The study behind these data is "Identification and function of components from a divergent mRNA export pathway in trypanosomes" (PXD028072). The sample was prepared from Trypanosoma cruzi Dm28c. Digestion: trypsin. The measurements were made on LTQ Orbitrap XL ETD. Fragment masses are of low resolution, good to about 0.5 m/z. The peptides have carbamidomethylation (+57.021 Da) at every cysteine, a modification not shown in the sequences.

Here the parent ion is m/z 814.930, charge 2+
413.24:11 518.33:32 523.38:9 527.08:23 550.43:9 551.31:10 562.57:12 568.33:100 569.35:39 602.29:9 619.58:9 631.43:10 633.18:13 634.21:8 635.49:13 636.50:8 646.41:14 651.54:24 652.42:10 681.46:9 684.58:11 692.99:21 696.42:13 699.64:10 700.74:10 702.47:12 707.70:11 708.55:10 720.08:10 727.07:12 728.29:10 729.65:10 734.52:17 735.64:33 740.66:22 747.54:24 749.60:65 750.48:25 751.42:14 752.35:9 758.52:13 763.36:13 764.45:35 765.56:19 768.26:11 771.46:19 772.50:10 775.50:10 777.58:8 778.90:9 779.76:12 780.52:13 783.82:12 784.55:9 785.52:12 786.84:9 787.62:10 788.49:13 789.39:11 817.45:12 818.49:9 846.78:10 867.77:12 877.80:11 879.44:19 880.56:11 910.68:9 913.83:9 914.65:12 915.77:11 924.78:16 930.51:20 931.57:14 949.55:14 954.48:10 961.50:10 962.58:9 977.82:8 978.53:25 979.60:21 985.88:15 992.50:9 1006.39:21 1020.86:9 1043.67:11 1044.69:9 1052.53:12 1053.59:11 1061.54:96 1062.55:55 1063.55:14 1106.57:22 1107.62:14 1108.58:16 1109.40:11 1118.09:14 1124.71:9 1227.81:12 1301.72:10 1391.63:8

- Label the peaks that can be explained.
  523.38 = y4; 1061.54 = y9; 568.33 = b5; 764.45 = b7 +PV; 879.44 = b8 +D; 978.53 = b9 +V; 1106.57 = b10 +Q; 749.60 = b13++ +YDL; 551.31 = b5-NH3; 961.50 = b9-NH3; 569.35 = b5 iso1; 765.56 = b7 iso1; 880.56 = b8 iso1; 1062.55 = y9 iso1; 1107.62 = b10 iso1

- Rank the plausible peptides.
    KQDPVPVDVQYDLL 0.99